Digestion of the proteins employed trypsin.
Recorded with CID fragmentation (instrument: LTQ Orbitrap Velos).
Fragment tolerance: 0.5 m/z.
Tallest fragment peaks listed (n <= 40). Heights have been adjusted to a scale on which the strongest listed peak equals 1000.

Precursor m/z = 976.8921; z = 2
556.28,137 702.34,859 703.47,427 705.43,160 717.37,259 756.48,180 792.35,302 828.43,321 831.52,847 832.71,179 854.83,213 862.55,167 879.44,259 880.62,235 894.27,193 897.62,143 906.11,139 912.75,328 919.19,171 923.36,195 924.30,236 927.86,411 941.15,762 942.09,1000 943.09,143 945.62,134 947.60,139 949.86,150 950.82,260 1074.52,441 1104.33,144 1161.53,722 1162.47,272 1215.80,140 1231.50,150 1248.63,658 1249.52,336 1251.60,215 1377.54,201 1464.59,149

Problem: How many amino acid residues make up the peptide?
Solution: 16 amino acid residues.

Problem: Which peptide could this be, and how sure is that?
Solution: MLEDSESSY[+79.9663]EPDELTK
Certainty: 0.99

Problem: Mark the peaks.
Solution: 702.34 -> y6, 703.47 -> y6 iso1, 705.43 -> b6, 792.35 -> b7, 831.52 -> y7, 832.71 -> y7 iso1, 854.83 -> y14++, 879.44 -> b8, 1074.52 -> y8, 1104.33 -> b9-H2O, 1161.53 -> y9, 1162.47 -> y9 iso1, 1231.50 -> y10-NH3, 1248.63 -> y10, 1249.52 -> y10 iso1, 1251.60 -> b10, 1377.54 -> y11, 1464.59 -> y12

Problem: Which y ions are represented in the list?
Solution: y6, y7, y8, y9, y10, y11, y12 and y14.

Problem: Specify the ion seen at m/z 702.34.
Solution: That peak, m/z 702.34, is y6: the last 6 residues (PDELTK), charge 1+.